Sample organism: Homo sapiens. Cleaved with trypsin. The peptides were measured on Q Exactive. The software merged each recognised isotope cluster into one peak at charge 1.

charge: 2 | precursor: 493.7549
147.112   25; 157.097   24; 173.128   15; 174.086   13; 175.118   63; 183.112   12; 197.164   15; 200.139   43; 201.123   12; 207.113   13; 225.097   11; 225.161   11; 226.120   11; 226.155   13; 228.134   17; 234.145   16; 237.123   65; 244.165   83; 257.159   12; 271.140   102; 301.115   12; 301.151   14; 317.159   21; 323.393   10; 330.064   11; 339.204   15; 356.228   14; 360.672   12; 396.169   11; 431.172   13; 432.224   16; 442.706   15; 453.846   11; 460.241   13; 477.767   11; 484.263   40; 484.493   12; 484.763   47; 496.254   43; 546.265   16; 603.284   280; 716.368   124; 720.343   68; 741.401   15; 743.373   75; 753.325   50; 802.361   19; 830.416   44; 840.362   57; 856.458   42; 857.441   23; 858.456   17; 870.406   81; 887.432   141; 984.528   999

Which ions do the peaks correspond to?
y(1) 147.11
y(4) 432.22
y(5) 546.27
y(6) 603.28
y(7) 716.37
y(8) 830.42
y(9) 887.43
b(2) 157.10
b(3) 271.14
y(3)-17 301.15
y(9)-17 870.41

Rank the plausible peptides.
VGNLGNNGNK
How sure: 99%

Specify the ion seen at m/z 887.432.
m/z 887.432 is due to y(9), that is, the last 9 residues (GNLGNNGNK), charge 1+.

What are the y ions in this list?
y1, y4, y5, y6, y7, y8 and y9.

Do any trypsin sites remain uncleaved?
Count: 0.

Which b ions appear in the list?
b2 and b3.